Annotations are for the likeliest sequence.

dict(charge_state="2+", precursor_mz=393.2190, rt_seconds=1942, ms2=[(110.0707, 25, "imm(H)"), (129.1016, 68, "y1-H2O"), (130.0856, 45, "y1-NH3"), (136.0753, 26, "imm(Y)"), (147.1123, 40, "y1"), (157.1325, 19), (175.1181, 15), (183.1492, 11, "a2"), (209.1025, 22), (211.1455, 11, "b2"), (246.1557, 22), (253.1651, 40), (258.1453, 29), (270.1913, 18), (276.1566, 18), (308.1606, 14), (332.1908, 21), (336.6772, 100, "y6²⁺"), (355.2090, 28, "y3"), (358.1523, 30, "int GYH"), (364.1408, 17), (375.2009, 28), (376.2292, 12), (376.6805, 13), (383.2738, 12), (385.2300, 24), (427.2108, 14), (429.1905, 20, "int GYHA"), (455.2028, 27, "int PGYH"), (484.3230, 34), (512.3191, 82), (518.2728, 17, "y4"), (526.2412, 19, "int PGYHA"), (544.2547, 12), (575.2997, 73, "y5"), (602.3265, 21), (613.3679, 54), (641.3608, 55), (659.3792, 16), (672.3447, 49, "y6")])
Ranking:
1. LPGYHAK: 0.98
Modifications: none | Chemical formula: C37H56N10O9 | Share of listed intensity explained: 49% | Bonds covered: 5 of 6 | Measured neutral mass: 784.423 Da

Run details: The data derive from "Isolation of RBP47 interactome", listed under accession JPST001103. The sample comes from Arabidopsis thaliana. Sample details: material: leaf; extract: anti-GFP immunoprecipitate, on-bead tryptic digest. enzyme=trypsin. Acquisition was done on LTQ Orbitrap.